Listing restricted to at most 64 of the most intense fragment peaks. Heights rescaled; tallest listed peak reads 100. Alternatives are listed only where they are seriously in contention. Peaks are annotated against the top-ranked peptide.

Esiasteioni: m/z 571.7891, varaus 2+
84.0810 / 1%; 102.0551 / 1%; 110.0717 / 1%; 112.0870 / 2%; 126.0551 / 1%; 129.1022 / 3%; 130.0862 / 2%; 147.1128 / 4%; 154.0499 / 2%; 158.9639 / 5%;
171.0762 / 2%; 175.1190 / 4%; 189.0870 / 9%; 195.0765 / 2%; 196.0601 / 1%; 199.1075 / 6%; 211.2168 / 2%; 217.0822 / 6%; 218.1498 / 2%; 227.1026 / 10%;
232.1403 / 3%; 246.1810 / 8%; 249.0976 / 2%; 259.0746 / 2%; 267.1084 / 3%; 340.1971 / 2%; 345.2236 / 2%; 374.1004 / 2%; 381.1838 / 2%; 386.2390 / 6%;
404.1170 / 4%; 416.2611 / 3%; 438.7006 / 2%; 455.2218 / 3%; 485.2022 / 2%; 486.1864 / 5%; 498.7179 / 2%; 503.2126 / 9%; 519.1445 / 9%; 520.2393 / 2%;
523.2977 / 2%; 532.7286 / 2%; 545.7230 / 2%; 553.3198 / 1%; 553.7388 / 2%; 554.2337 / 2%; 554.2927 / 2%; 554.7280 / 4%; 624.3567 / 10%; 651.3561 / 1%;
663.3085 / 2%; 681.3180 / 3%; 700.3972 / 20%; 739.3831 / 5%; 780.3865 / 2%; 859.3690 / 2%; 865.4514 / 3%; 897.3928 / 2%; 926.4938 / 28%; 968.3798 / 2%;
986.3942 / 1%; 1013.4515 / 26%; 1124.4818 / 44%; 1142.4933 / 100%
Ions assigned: y1 +K 147.1128; y2 +V 246.1810; y6 700.3972; y8 +PE 926.4938; b2 +SE 217.0822; b8 897.3928; y1-H2O 129.1022; y1-NH3 130.0862; a2 189.0870; imm K-NH3 84.0810; imm E 102.0551
Candidate: SEPEPNKDVK, about even
Observed mass: 1141.564 Da

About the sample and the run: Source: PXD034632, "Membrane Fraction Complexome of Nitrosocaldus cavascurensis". The specimen is from Candidatus Nitrosocaldus cavascurensis. The study investigates the subunit composition of the archaeal ammonia monooxygenase (AMO) complex using blue-native PAGE complexome profiling of membrane protein complexes. This dataset covers the thermophilic ammonia-oxidizing archaeon Nitrosocaldus cavascurensis, grown as a bioreactor batch culture; selected gel bands from one membrane preparation were analysed by mass spectrometry. The sample: material: cell membrane fraction; medium: freshwater medium with 1 mM ammonium chloride and 1 mM pyruvate; setting: bioreactor batch culture at 68 °C, pH 7.0; extract: n-dodecyl-beta-D-maltoside solubilized membrane proteins, blue-native PAGE gel bands. Digestion was done with trypsin. MS/MS acquired on Q Exactive HF. Processing: isotope clusters collapsed and converted to charge 1; other peaks left as measured.